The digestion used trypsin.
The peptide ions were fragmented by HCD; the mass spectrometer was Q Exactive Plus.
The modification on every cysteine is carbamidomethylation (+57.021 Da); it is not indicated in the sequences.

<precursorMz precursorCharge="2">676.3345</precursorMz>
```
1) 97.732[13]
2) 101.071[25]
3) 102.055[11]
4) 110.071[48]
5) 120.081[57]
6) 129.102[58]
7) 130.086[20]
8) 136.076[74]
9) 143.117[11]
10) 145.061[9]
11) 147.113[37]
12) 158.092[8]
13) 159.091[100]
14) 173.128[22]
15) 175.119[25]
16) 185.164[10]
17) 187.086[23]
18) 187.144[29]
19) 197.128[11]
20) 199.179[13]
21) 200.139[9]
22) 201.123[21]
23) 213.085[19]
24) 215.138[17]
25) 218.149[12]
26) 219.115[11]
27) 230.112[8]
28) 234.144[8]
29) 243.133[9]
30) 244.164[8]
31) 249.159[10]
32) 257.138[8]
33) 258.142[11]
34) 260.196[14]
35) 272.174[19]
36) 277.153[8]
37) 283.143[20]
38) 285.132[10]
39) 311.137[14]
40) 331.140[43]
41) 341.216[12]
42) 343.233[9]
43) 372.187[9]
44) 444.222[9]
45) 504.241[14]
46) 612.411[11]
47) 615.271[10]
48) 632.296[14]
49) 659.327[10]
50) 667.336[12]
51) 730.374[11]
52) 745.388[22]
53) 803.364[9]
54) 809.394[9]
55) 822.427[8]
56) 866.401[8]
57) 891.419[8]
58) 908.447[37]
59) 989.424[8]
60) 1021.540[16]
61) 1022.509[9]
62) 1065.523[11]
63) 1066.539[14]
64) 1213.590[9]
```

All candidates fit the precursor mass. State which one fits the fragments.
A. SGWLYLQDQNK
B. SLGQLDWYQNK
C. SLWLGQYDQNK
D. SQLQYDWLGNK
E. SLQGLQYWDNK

Choice A (SGWLYLQDQNK).

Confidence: high, 99%
Matched peaks: y1 = 147.113; y4 = 504.241; y5 = 632.296; y6 = 745.388; y7 = 908.447; y8 = 1021.540; b2 = 145.061; b3 = 331.140; b4 = 444.222; y1-H2O = 129.102; y1-NH3 = 130.086; y3-NH3 = 372.187; y5-NH3 = 615.271; y7-NH3 = 891.419; prec-H2O^2 = 667.336; Q immonium = 101.071; Y immonium = 136.076; W immonium = 159.091